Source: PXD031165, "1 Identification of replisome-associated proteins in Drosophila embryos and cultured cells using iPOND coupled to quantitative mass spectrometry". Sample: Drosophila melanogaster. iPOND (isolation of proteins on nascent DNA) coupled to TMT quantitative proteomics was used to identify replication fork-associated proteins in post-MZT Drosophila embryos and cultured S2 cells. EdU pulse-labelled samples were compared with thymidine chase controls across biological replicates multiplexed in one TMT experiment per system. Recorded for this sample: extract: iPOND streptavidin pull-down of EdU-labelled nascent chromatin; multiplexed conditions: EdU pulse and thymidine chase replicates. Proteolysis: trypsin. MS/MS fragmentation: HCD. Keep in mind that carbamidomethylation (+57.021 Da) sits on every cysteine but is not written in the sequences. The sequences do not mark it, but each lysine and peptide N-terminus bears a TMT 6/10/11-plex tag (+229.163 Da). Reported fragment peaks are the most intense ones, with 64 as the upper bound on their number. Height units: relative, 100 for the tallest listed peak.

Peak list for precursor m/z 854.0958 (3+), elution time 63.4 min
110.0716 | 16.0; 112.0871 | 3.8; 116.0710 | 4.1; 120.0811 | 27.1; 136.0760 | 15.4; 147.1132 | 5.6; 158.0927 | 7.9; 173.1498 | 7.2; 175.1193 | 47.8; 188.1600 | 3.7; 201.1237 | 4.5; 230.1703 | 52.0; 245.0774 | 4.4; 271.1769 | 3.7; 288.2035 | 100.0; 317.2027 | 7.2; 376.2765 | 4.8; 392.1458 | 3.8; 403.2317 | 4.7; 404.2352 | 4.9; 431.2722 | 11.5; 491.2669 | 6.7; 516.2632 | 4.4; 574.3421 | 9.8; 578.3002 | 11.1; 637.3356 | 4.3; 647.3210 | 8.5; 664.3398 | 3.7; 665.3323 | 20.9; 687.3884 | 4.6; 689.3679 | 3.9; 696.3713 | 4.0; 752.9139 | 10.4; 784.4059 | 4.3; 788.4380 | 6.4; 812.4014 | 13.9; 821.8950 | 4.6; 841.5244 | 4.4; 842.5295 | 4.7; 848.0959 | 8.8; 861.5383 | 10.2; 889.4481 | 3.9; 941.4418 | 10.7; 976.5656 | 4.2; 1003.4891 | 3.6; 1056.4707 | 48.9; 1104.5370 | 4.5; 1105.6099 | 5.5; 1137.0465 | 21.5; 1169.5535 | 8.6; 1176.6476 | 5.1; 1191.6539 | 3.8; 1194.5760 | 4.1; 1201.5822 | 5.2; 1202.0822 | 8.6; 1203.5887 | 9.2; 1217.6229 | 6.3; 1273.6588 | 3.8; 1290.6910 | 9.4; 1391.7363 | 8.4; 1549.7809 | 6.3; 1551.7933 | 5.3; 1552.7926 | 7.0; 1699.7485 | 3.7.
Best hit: SSSSSFEDLTNAEDTKDIR (0.99)
Molecular formula: C101[13C]8H176N26[15N]2O42 | Precursor mass error: -2.0 ppm | Explained intensity: 76% | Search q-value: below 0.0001 | Protein's organism: Drosophila melanogaster | Observed mass: 2559.266 Da
Explained peaks:
y2	288.2035
tag ion	230.1703
b8	1056.4707
y1	175.1193
Imm-F	120.0811
b17++	1137.0465
b5	665.3323
b6	812.4014
y5++	431.2722
b4	578.3002
b7	941.4418
y11++	752.9139
y5	861.5383
internal DTK	574.3421
y9	1290.6910
precursor-H2O+++	848.0959
b9	1169.5535
b5-H2O	647.3210
y10	1391.7363
y1-NH3	158.0927
b1	317.2027
b3	491.2669
y7	1105.6099
y8	1176.6476
b2	404.2352
y3	403.2317
internal ED	245.0774
y9-NH3++	637.3356
a6	784.4059
y6	976.5656
y10++	696.3713
internal DTKD	689.3679
y9-NH3	1273.6588
Imm-R-NH3	112.0871
internal FED	392.1458
y2-NH3	271.1769
b14	1699.7485